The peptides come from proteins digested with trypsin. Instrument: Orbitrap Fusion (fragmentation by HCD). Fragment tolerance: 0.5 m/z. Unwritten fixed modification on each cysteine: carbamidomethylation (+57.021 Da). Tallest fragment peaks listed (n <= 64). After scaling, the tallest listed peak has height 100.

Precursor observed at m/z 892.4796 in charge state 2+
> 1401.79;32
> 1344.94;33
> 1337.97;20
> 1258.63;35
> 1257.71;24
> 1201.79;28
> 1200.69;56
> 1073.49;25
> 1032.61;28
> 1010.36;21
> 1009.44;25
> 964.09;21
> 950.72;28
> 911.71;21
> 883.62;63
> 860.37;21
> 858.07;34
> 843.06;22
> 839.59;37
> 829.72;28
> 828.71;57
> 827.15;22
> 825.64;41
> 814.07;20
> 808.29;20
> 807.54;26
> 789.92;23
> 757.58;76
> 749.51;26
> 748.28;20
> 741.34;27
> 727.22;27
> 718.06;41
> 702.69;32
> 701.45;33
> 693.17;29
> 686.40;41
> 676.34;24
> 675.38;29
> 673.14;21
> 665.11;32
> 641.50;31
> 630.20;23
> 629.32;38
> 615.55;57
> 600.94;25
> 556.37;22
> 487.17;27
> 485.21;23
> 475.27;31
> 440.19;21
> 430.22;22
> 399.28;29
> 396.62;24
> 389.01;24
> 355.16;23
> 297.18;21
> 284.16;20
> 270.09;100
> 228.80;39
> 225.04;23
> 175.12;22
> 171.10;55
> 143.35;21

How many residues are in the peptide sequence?
It contains 19 residues.

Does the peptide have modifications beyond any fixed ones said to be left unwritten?
Yes. To be listed: oxidation on M11.

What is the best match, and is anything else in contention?
VAVIGSGPAGM(+15.99)AAAQQLAR (0.99)

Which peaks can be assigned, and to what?
143.35 -> a(2), 171.10 -> b(2), 175.12 -> y(1), 270.09 -> b(3), 440.19 -> b(5), 487.17 -> y(4), 556.37 -> a(7), 600.94 -> y(12)(2+), 615.55 -> y(5), 629.32 -> y(13)(2+), 673.14 -> y(14)(2+), 686.40 -> y(6), 701.45 -> y(15)(2+), 757.58 -> y(7), 807.54 -> y(17)(2+), 828.71 -> y(8), 829.72 -> y(8) M+1, 843.06 -> y(18)(2+), 883.62 -> precursor-H2O(2+), 1032.61 -> y(10), 1200.69 -> y(12), 1201.79 -> y(12) M+1, 1257.71 -> y(13), 1344.94 -> y(14), 1401.79 -> y(15)

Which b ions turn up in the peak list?
b2, b3 and b5.

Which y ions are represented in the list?
y1, y4, y5, y6, y7, y8, y10, y12, y13, y14, y15, y17 and y18.

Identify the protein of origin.
Glutamate synthase subunit beta (KEC54_18005, A0AAX3WBY2), residues 148 to 166 (other genes whose proteins hold it: 1).